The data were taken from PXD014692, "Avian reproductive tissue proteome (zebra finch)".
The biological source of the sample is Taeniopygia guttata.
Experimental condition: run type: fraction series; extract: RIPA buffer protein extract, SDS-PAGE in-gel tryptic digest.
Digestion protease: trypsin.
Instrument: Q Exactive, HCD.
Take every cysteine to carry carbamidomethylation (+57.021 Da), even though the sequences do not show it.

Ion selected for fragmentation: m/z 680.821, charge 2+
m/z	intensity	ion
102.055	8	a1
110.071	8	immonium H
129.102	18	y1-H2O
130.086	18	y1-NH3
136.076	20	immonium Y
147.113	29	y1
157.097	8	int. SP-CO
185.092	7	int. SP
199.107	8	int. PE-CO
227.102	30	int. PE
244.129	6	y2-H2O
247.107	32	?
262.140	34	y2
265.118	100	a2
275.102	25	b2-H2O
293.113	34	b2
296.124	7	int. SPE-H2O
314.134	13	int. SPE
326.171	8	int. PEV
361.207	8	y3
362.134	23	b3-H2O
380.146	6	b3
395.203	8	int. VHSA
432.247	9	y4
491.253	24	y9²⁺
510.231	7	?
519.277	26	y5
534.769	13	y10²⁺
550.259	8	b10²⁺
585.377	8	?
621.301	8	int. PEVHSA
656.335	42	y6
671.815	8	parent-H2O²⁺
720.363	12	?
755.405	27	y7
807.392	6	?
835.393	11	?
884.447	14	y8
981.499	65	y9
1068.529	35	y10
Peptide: EYSPEVHSAVDK, probability 99%
Modified residues: none; Molecular formula: C59H89N15O22; Monoisotopic mass: 1359.6307 Da; Share of listed intensity explained: 90%; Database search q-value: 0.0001; Taxon: Taeniopygia guttata; Stretches of unproven order: E1-Y2